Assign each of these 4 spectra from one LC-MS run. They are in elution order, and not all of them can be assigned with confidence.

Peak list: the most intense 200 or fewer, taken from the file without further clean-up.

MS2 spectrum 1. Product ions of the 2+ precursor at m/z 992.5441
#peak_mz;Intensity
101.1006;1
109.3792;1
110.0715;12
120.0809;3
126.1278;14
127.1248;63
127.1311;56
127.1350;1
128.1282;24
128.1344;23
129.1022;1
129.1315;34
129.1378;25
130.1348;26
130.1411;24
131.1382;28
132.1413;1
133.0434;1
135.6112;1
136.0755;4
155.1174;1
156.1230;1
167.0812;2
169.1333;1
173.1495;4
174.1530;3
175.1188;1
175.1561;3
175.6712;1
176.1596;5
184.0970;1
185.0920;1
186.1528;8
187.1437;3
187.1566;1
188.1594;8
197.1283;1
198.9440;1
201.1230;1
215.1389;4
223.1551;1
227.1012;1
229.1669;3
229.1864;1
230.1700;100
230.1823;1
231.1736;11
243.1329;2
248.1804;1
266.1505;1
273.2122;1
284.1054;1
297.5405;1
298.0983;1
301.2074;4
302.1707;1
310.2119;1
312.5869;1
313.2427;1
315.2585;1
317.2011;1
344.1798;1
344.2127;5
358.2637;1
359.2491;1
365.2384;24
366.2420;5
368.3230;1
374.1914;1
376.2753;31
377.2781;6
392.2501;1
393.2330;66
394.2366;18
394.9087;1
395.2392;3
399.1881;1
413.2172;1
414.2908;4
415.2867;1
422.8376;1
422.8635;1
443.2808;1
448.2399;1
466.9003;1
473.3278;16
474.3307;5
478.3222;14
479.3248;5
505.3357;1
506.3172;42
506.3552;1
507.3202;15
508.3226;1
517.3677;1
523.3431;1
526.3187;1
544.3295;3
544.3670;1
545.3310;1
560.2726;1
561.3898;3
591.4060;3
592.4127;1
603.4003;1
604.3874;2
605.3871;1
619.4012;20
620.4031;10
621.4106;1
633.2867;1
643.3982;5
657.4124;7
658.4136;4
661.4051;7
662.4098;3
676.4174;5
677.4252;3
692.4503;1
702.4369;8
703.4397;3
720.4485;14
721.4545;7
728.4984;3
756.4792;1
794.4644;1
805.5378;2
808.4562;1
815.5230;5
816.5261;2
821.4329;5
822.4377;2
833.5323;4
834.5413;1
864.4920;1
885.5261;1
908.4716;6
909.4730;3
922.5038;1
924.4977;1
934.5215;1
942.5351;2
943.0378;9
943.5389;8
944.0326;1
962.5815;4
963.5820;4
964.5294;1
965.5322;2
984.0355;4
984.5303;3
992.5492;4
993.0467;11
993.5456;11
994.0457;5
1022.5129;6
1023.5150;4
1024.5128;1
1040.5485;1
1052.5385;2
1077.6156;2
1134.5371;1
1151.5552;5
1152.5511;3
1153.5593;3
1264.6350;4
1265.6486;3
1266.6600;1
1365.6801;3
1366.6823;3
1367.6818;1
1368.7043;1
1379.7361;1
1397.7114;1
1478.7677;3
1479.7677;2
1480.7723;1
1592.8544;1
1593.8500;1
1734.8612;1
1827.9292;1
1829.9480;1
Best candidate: [+229.1629]-YILTLENSC[+57.0215]GK[+100.0160]K[+229.1629] - 90%
Bonds covered: 11 of 11
Protein match: Titin (Ttn, A2ASS6)
Species: Mus musculus
Peak assignments: 126.13 is reporter ion, 127.12 is reporter ion, 127.13 is reporter ion, 127.14 is reporter ion, 128.13 is reporter ion, 128.13 is reporter ion, 129.13 is reporter ion, 129.14 is reporter ion, 130.13 is reporter ion, 130.14 is reporter ion, 131.14 is reporter ion, 132.14 is reporter ion M+1, 133.04 is imm(C(cam)), 136.08 is imm(Y), 187.14 is internal-LT-CO, 197.13 is internal-LT-H2O, 215.14 is internal-LT, 230.17 is whole tag, 231.17 is whole tag M+1, 243.13 is internal-LE, 344.18 is internal-TLE, 358.26 is y1-H2O+, 359.25 is y1-NH3+, 365.24 is a1+, 366.24 is a1+ M+1, 376.28 is y1+, 377.28 is y1+ M+1, 393.23 is b1+, 394.24 is b1+ M+1, 395.24 is b1+ M+2, 478.32 is a2+, 479.32 is a2+ M+1, 506.32 is b2+, 507.32 is b2+ M+1, 508.32 is b2+ M+2, 591.41 is a3+, 592.41 is a3+ M+1, 604.39 is y2+, 605.39 is y2+ M+1, 619.40 is b3+, 620.40 is b3+ M+1, 621.41 is b3+ M+2, 643.40 is y3-H2O+, 661.41 is y3+, 662.41 is y3+ M+1, 692.45 is a4+, 702.44 is b4-H2O+, 703.44 is b4-H2O+ M+1, 720.45 is b4+, 721.45 is b4+ M+1, 805.54 is a5+, 815.52 is b5-H2O+, 816.53 is b5-H2O+ M+1, 821.43 is y4+, 822.44 is y4+ M+1, 833.53 is b5+, 834.54 is b5+ M+1, 908.47 is y5+, 909.47 is y5+ M+1, 962.58 is b6+, 963.58 is b6+ M+1, 984.04 is prec-NH3++, 984.53 is prec-NH3++ M+1, 992.55 is prec++, 1022.51 is y6+, 1023.52 is y6+ M+1, 1024.51 is y6+ M+2, 1134.54 is y7-NH3+, 1151.56 is y7+, 1152.55 is y7+ M+1, 1153.56 is y7+ M+2, 1264.64 is y8+, 1265.65 is y8+ M+1, 1266.66 is y8+ M+2, 1365.68 is y9+, 1366.68 is y9+ M+1, 1367.68 is y9+ M+2, 1478.77 is y10+, 1479.77 is y10+ M+1, 1480.77 is y10+ M+2

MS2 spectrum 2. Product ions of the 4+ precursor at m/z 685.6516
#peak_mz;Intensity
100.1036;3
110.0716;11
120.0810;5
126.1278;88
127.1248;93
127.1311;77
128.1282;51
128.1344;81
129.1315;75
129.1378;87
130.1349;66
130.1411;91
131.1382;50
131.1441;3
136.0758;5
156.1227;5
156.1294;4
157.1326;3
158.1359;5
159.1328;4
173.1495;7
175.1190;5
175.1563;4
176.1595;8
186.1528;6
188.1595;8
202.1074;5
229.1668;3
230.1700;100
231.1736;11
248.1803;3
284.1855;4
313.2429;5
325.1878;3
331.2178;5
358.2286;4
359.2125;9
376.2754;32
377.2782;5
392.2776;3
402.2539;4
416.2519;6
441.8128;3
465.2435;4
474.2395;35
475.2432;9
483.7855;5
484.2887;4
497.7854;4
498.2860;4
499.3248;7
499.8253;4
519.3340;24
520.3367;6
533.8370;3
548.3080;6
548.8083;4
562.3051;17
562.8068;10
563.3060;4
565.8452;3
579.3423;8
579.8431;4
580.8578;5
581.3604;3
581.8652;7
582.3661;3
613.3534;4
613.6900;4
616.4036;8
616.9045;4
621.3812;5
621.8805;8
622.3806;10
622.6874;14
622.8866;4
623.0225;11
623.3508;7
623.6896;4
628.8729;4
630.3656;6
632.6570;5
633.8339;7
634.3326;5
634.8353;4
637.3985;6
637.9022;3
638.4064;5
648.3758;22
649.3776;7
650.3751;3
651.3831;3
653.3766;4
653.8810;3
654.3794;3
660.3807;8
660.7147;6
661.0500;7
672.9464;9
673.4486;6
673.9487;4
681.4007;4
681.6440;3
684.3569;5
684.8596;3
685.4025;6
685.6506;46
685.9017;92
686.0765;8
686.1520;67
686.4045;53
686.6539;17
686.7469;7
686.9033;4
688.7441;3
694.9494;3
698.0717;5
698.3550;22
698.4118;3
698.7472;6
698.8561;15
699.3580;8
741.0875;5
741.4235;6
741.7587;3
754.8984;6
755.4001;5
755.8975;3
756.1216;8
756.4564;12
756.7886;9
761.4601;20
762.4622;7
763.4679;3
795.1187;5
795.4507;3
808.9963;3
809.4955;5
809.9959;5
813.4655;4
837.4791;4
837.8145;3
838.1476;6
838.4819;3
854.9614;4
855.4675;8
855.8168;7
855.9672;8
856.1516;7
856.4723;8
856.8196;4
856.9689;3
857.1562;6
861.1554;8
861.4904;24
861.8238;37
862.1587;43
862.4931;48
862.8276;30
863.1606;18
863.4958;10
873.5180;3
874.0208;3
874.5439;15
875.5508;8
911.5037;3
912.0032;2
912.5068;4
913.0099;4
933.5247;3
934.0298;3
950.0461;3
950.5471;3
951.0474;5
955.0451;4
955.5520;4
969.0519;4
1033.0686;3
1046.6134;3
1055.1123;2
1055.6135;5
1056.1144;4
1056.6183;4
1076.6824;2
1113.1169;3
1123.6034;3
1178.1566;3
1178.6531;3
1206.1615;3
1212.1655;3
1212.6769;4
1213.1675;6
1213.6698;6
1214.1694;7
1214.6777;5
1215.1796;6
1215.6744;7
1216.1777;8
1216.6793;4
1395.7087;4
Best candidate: [+229.1629]-EDK[+229.1629]YEE[+14.0157]EIK[+229.1629]LLEE[+14.0157]K[+229.1629] - 80%; else [+229.1629]-EDK[+229.1629]YEEE[+14.0157]IK[+229.1629]LLEE[+14.0157]K[+229.1629] - 10%
The peaks do not settle the modification site.
Protein match: Tropomyosin beta chain (Tpm2, P58774)
Species: Mus musculus
Peak assignments for the leading candidate: 126.13 is reporter ion, 127.12 is reporter ion, 127.13 is reporter ion, 128.13 is reporter ion, 128.13 is reporter ion, 129.13 is reporter ion, 129.14 is reporter ion, 130.13 is reporter ion, 130.14 is reporter ion, 131.14 is reporter ion, 131.14 is reporter ion, 136.08 is imm(Y), 230.17 is whole tag, 231.17 is whole tag M+1, 331.22 is a1+, 359.21 is b1+, 376.28 is y1+, 377.28 is y1+ M+1, 416.25 is b3++, 474.24 is b2+, 475.24 is b2+ M+1, 497.79 is b4++, 498.29 is b4++ M+1, 519.33 is y2+, 520.34 is y2+ M+1, 562.31 is b5++, 562.81 is b5++ M+1, 563.31 is b5++ M+2, 616.40 is y6++, 616.90 is y6++ M+1, 622.69 is b9+++, 623.02 is b9+++ M+1, 630.37 is y3-H2O+, 633.83 is b6++, 634.33 is b6++ M+1, 634.84 is b6++ M+2, 648.38 is y3+, 649.38 is y3+ M+1, 650.38 is internal-K[+229.1629]YE, 660.38 is b10+++, 660.71 is b10+++ M+1, 661.05 is b10+++ M+2, 672.95 is y7++, 673.45 is y7++ M+1, 673.95 is y7++ M+2, 681.40 is prec-NH3++++, 685.65 is prec++++, 685.90 is prec++++ M+1, 686.15 is prec++++ M+2, 686.40 is prec++++ M+3, 698.07 is b11+++, 698.36 is b7++, 698.41 is b11+++ M+1, 698.75 is b11+++ M+2, 698.86 is b7++ M+1, 699.36 is b7++ M+2, 741.09 is b12+++, 741.42 is b12+++ M+1, 741.76 is b12+++ M+2, 754.90 is b8++, 755.40 is b8++ M+1, 755.90 is b8++ M+2, 756.12 is y12+++, 756.46 is y12+++ M+1, 756.79 is y12+++ M+2, 761.46 is y4+, 762.46 is y4+ M+1, 763.47 is y4+ M+2, 809.00 is y9++, 809.50 is y9++ M+1, 810.00 is y9++ M+2, 873.52 is y10++, 874.02 is y10++ M+1, 874.54 is y5+, 875.55 is y5+ M+1, 933.52 is b9++, 934.03 is b9++ M+1, 955.05 is y11++, 955.55 is y11++ M+1, 1046.61 is b11++, 1123.60 is b5+, 1395.71 is b7+

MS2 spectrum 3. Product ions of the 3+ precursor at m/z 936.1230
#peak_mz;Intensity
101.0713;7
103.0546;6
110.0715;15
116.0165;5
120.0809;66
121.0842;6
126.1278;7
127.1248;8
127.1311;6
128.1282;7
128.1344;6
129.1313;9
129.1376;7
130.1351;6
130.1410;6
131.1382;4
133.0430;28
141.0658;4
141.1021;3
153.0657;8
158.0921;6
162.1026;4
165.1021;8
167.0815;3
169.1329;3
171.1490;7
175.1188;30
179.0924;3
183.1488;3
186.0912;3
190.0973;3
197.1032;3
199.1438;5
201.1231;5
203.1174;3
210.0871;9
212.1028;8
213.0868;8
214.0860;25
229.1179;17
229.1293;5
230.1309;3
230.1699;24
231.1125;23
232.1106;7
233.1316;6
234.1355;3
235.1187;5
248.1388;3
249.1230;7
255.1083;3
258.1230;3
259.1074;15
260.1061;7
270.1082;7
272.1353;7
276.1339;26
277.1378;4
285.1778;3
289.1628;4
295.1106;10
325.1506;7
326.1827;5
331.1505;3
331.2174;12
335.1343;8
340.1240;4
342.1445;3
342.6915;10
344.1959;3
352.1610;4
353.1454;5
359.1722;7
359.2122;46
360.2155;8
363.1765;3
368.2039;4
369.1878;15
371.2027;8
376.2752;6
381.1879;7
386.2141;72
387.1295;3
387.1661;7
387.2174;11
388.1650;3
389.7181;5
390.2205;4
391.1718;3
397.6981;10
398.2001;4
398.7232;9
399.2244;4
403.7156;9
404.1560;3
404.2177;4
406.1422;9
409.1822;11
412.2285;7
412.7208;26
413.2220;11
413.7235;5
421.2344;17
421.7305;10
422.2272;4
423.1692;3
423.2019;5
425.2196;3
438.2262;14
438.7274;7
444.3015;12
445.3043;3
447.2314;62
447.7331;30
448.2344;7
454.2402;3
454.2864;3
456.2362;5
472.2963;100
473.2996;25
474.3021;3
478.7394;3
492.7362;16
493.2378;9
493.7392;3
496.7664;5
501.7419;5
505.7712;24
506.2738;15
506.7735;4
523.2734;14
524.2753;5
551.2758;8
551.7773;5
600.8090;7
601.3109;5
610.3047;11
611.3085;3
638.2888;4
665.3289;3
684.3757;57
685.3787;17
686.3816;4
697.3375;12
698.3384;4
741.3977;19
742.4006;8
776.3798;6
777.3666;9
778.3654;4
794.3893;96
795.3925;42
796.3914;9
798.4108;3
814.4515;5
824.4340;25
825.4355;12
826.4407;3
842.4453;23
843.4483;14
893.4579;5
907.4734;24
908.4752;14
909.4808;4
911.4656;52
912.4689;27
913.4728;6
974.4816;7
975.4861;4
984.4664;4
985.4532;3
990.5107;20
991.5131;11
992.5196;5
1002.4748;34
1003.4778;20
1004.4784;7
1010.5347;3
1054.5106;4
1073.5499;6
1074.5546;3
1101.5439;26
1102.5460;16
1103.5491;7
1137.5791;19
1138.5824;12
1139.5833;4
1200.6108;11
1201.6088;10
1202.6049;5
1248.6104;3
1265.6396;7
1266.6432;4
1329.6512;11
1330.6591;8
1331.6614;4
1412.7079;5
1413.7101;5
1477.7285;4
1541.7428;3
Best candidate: [+229.1629]-ELPDGTC[+57.0215]VVEFQFM[+15.9949]LPSSHPNR at M+1 - 99%
Bonds covered: 18 of 21
Protein match: Acetyl-CoA carboxylase 2 (Acacb, E9Q4Z2)
Species: Mus musculus
Peak assignments: 101.07 is imm(Q), 110.07 is imm(H), 120.08 is imm(F), 121.08 is imm(F) M+1, 126.13 is reporter ion, 127.12 is reporter ion, 127.13 is reporter ion, 128.13 is reporter ion, 128.13 is reporter ion, 129.13 is reporter ion, 129.14 is reporter ion, 130.14 is reporter ion, 130.14 is reporter ion, 131.14 is reporter ion, 133.04 is imm(C(cam)), 158.09 is y1-NH3+, 171.15 is internal-VV-CO, 175.12 is y1+, 199.14 is internal-VV, 201.12 is internal-VE-CO, 212.10 is internal-PN, 213.09 is internal-PD, 229.12 is internal-VE, 230.17 is whole tag, 232.11 is internal-C[+57.0215]V-CO, 235.12 is internal-HP, 248.14 is internal-FQ-CO, 260.11 is internal-C[+57.0215]V, 270.11 is internal-PDG, 272.14 is y2-NH3+, 276.13 is internal-FQ, 277.14 is internal-FQ M+1, 289.16 is y2+, 295.11 is internal-FM[+15.9949], 331.22 is a1+, 359.17 is internal-C[+57.0215]VV, 359.21 is b1+, 360.22 is b1+ M+1, 368.20 is y3-H2O+, 369.19 is y3-NH3+, 386.21 is y3+, 387.22 is y3+ M+1, 397.70 is y7++, 398.20 is y7++ M+1, 409.18 is internal-PSSH, 423.17 is internal-QFM[+15.9949], 423.20 is internal-FQF, 444.30 is a2+, 445.30 is a2+ M+1, 454.24 is y8++, 454.29 is b2-H2O+, 472.30 is b2+, 473.30 is b2+ M+1, 474.30 is b2+ M+2, 523.27 is y4+, 524.28 is y4+ M+1, 610.30 is y5+, 611.31 is y5+ M+1, 684.38 is b4+, 685.38 is b4+ M+1, 686.38 is b4+ M+2, 697.34 is y6+, 698.34 is y6+ M+1, 741.40 is b5+, 742.40 is b5+ M+1, 776.38 is y7-H2O+, 777.37 is y7-NH3+, 778.37 is y7-NH3+ M+1, 794.39 is y7+, 795.39 is y7+ M+1, 796.39 is y7+ M+2, 814.45 is a6+, 824.43 is b6-H2O+, 825.44 is b6-H2O+ M+1, 826.44 is b6-H2O+ M+2, 842.45 is b6+, 843.45 is b6+ M+1, 907.47 is y8+, 908.48 is y8+ M+1, 909.48 is y8+ M+2, 974.48 is a7+, 975.49 is a7+ M+1, 984.47 is b7-H2O+, 990.51 is y9-CH4SO+, 991.51 is y9-CH4SO+ M+1, 992.52 is y9-CH4SO+ M+2, 1002.47 is b7+, 1003.48 is b7+ M+1, 1004.48 is b7+ M+2, 1054.51 is y9+, 1073.55 is a8+, 1074.55 is a8+ M+1, 1101.54 is b8+, 1102.55 is b8+ M+1, 1103.55 is b8+ M+2, 1137.58 is y10-CH4SO+, 1138.58 is y10-CH4SO+ M+1, 1139.58 is y10-CH4SO+ M+2, 1200.61 is b9+, 1201.61 is b9+ M+1, 1202.60 is b9+ M+2, 1265.64 is y11-CH4SO+, 1266.64 is y11-CH4SO+ M+1, 1329.65 is b10+, 1330.66 is b10+ M+1, 1331.66 is b10+ M+2, 1412.71 is y12-CH4SO+, 1413.71 is y12-CH4SO+ M+1, 1541.74 is y13-CH4SO+

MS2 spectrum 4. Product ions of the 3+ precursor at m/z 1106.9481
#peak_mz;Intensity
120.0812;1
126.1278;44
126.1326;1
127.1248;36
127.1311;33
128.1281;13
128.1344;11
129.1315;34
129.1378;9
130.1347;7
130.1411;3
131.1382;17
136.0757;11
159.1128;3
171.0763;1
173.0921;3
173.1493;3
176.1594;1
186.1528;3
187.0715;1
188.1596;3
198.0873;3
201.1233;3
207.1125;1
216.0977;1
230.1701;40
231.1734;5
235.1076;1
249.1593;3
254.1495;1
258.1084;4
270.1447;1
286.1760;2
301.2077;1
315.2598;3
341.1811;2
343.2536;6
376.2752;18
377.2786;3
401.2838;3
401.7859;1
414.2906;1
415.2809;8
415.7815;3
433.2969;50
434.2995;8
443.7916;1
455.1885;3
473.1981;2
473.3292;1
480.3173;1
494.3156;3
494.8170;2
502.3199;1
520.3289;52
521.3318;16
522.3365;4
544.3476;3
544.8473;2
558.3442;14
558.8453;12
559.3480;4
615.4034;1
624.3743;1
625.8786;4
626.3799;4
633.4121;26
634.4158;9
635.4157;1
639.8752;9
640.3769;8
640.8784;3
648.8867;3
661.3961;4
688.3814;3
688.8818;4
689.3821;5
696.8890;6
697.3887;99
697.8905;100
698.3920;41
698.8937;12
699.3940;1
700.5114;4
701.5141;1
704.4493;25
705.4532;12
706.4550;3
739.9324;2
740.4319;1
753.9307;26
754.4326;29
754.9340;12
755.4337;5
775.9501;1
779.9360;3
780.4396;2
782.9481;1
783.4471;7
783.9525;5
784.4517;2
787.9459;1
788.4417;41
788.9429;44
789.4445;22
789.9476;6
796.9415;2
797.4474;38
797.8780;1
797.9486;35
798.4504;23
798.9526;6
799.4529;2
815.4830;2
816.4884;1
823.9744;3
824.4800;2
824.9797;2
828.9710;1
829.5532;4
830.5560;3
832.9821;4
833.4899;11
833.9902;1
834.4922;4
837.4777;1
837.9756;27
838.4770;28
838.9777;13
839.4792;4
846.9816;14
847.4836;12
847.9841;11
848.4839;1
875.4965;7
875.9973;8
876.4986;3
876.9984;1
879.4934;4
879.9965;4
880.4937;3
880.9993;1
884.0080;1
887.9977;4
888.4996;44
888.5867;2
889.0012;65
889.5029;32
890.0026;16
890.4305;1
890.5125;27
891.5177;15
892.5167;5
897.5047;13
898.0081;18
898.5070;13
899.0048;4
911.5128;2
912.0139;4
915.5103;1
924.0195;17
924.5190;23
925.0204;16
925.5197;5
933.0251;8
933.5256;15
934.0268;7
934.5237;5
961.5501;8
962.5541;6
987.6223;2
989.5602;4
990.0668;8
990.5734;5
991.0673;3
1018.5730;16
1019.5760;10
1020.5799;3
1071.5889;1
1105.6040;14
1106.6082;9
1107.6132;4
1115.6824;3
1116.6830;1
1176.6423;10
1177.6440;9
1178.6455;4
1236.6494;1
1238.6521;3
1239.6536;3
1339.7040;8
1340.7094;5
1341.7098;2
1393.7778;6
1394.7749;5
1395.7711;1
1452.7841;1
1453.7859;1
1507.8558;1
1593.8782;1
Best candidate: [+229.1629]-LK[+229.1629]EGTQYDLSVTALYASGAGEALSGK[+229.1629] at M+2 - 99%
Bonds covered: 23 of 25
Protein match: Collagen alpha-1(XII) chain (Col12a1, Q60847)
Species: Mus musculus
Peak assignments: 126.13 is reporter ion, 126.13 is reporter ion, 127.12 is reporter ion, 127.13 is reporter ion, 128.13 is reporter ion, 128.13 is reporter ion, 129.13 is reporter ion, 129.14 is reporter ion, 130.13 is reporter ion, 130.14 is reporter ion, 131.14 is reporter ion, 136.08 is imm(Y), 173.09 is internal-TA, 187.07 is internal-EG, 198.09 is internal-ASG-H2O, 201.12 is internal-LS, 207.11 is internal-YA-CO, 216.10 is internal-ASG, 230.17 is whole tag, 231.17 is whole tag M+1, 235.11 is internal-YA, 258.11 is internal-AGE, 286.18 is internal-TAL, 315.26 is a1+, 343.25 is b1+, 376.28 is y1+, 377.28 is y1+ M+1, 415.28 is b3++, 415.78 is b3++ M+1, 433.30 is y2+, 434.30 is y2+ M+1, 443.79 is b4++, 494.32 is b5++, 494.82 is b5++ M+1, 502.32 is y3-H2O+, 520.33 is y3+, 521.33 is y3+ M+1, 522.34 is y3+ M+2, 558.34 is b6++, 558.85 is b6++ M+1, 559.35 is b6++ M+2, 615.40 is y4-H2O+, 633.41 is y4+, 634.42 is y4+ M+1, 635.42 is y4+ M+2, 639.88 is b7++, 640.38 is b7++ M+1, 640.88 is b7++ M+2, 688.38 is b8-H2O++, 688.88 is b8-NH3++, 689.38 is b8-NH3++ M+1, 697.39 is b8++, 697.89 is b8++ M+1, 698.39 is b8++ M+2, 698.89 is b8++ M+3, 700.51 is b2+, 701.51 is b2+ M+1, 704.45 is y5+, 705.45 is y5+ M+1, 706.46 is y5+ M+2, 753.93 is b9++, 754.43 is b9++ M+1, 754.93 is b9++ M+2, 755.43 is b9++ M+3, 788.44 is b10-H2O++, 788.94 is b10-H2O++ M+1, 789.44 is b10-H2O++ M+2, 789.95 is b10-H2O++ M+3, 797.45 is b10++, 797.95 is b10++ M+1, 798.45 is b10++ M+2, 798.95 is b10++ M+3, 815.48 is y6-H2O+, 816.49 is y6-H2O+ M+1, 829.55 is b3+, 830.56 is b3+ M+1, 833.49 is y6+, 834.49 is y6+ M+1, 837.98 is b11-H2O++, 838.48 is b11-H2O++ M+1, 838.98 is b11-H2O++ M+2, 839.48 is b11-H2O++ M+3, 846.98 is b11++, 847.48 is b11++ M+1, 847.98 is b11++ M+2, 848.48 is b11++ M+3, 888.50 is b12-H2O++, 889.00 is b12-H2O++ M+1, 889.50 is b12-H2O++ M+2, 890.00 is b12-H2O++ M+3, 897.50 is b12++, 898.01 is b12++ M+1, 898.51 is b12++ M+2, 899.00 is b12++ M+3, 924.02 is b13-H2O++, 924.52 is b13-NH3++, 925.02 is b13-NH3++ M+1, 925.52 is b13-NH3++ M+2, 933.03 is b13++, 933.53 is b13++ M+1, 934.03 is b13++ M+2, 934.52 is b13++ M+3, 961.55 is y8+, 962.55 is y8+ M+1, 987.62 is b5+, 989.56 is b14++, 990.07 is b14++ M+1, 990.57 is b14++ M+2, 991.07 is b14++ M+3, 1018.57 is y9+, 1019.58 is y9+ M+1, 1020.58 is y9+ M+2, 1115.68 is b6+, 1116.68 is b6+ M+1, 1176.64 is y11+, 1177.64 is y11+ M+1, 1178.65 is y11+ M+2, 1339.70 is y12+, 1340.71 is y12+ M+1, 1341.71 is y12+ M+2, 1393.78 is b8+, 1394.77 is b8+ M+1, 1395.77 is b8+ M+2, 1452.78 is y13+, 1453.79 is y13+ M+1, 1593.88 is b10+

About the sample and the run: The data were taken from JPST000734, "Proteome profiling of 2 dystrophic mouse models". The origin of the sample is Mus musculus. Sample details: strain: C57BL/6 background; material: tibialis anterior muscle; health: mixed: healthy and Duchenne muscular dystrophy models; multiplexed genotypes: wild type, mdx, mdx52 (3 mice each); fraction: IEF fraction 57. The digest was prepared with trypsin. The fragmentation method was HCD, and the measurements were made on Q Exactive.